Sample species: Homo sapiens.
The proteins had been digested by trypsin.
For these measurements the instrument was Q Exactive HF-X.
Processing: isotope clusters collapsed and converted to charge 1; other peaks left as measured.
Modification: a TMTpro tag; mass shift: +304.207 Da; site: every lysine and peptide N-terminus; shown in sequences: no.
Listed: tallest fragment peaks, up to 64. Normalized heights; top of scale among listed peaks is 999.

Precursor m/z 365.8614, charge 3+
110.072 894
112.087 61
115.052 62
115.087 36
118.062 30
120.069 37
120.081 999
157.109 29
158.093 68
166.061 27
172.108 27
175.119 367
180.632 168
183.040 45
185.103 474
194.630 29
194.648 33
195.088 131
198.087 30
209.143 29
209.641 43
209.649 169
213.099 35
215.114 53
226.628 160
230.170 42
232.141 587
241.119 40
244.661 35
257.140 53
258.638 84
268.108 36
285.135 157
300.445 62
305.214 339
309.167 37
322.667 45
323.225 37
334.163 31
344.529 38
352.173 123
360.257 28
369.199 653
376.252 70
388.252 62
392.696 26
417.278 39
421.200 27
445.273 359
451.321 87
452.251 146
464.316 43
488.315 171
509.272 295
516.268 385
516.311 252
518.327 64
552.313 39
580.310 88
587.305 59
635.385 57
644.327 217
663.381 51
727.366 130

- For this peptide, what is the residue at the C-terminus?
  Arginine (R)

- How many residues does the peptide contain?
  Residue count: 7.

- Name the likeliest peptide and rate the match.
  M[Oxidation]GAFHGR
Confidence: 99%
Next best: none close

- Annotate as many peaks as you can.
  175.119,y(1)
232.141,y(2)
369.199,y(3)
185.103,y(3)++
516.268,y(4)
258.638,y(4)++
587.305,y(5)
644.327,y(6)
322.667,y(6)++
452.251,b(1)
509.272,b(2)
580.310,b(3)
157.109,y(1)-H2O
158.093,y(1)-NH3
215.114,y(2)-NH3
352.173,y(3)-NH3
445.273,b(2)-CH4SO
516.311,b(3)-CH4SO
663.381,b(4)-CH4SO
552.313,a(3)
344.529,precursor-CH4SO+++
195.088,HG internal
257.140,FH-CO internal
285.135,FH internal
110.072,immonium H
112.087,immonium R-NH3
120.081,immonium F
305.214,whole tag

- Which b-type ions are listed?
  b1, b2 and b3.

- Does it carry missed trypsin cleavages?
  No site was missed.

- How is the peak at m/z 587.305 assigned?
  Ion: y(5). m/z: 587.305. Corresponds to the last 5 residues (AFHGR), charge 1+.